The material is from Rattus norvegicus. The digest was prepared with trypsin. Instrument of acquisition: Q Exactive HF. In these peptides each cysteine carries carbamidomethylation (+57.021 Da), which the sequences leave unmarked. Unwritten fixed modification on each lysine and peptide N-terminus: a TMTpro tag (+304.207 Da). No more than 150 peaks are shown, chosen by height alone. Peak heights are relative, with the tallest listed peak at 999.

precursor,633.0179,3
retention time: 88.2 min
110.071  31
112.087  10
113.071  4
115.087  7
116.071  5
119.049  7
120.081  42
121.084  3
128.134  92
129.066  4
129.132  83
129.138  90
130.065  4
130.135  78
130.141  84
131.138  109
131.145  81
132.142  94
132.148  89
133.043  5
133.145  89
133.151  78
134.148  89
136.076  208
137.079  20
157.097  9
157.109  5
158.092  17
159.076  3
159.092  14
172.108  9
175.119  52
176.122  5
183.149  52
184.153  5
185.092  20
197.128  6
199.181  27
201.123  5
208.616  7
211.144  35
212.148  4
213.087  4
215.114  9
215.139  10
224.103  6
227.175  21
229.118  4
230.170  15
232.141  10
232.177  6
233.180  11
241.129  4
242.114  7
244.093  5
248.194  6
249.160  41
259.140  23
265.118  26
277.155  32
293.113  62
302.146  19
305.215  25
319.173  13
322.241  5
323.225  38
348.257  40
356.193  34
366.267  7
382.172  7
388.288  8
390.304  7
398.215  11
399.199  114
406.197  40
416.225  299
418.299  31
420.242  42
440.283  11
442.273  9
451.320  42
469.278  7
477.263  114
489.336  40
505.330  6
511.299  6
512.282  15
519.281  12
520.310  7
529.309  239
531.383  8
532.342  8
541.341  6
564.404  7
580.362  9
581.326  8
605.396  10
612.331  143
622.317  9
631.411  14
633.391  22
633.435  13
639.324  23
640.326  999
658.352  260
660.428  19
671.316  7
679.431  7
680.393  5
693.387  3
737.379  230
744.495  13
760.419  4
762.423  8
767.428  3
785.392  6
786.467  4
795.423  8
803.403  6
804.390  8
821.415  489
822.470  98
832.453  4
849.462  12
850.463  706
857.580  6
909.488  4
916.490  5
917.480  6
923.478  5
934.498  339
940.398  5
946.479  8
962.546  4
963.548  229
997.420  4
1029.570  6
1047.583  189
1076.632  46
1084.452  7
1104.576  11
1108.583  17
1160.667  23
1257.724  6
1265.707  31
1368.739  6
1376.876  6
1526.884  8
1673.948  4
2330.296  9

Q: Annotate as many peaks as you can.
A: b3 640.326 | b5 850.463 | y7 821.415 | y8 934.498 | y4 416.225 | y6 658.352 | y5 529.309 | b4 737.379 | b6 963.548 | immonium Y 136.076 | y9 1047.583 | a3 612.331 | b2 477.263 | y4-17 399.199 | reporter ion 131.138 | a5 822.470 | reporter ion 132.142 | reporter ion 128.134 | reporter ion 129.138 | reporter ion 132.148 | reporter ion 134.148 | reporter ion 133.145 | reporter ion 130.141 | reporter ion 129.132 | reporter ion 131.145 | reporter ion 133.151 | reporter ion 130.135 | int. YE 293.113 | y1 175.119 | int. PI-28 183.149 | b7 1076.632 | b1 420.242 | int. LY-28 249.160 | int. LYE 406.197 | int. PI 211.144 | int. LY 277.155 | int. II-28 199.181 | int. YE-28 265.118 | tag ion 305.215 | y10 1160.667 | int. II 227.175 | int. PS 185.092 | immonium Y 13C 137.079 | y3-17 302.146 | y1-17 158.092 | y5-17 512.282 | y3 319.173 | int. ILYE 519.281 | y4-18 398.215 | immonium R-17 112.087 | y2 232.141 | int. PS-28 157.097 | y2-17 215.114 | b3-18 622.317 | y7-17 804.390 | y4^2+ 208.616 | int. PSG 242.114 | y9-18 1029.570 | y11 1257.724 | y7-18 803.403 | int. PSG-18 224.103 | y8-17 917.480 | b9 1368.739 | y5-18 511.299 | y8-18 916.490 | y1 13C 176.122 | y1-18 157.109 | int. PI-28 13C 184.153 | int. PI 13C 212.148 | b5-18 832.453

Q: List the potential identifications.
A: DGYPIILYEIPSGR, 99%

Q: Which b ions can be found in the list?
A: b1, b2, b3, b4, b5, b6, b7 and b9.

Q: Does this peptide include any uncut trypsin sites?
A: Missed sites: 0.

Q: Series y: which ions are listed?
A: y1, y2, y3, y4, y5, y6, y7, y8, y9, y10 and y11.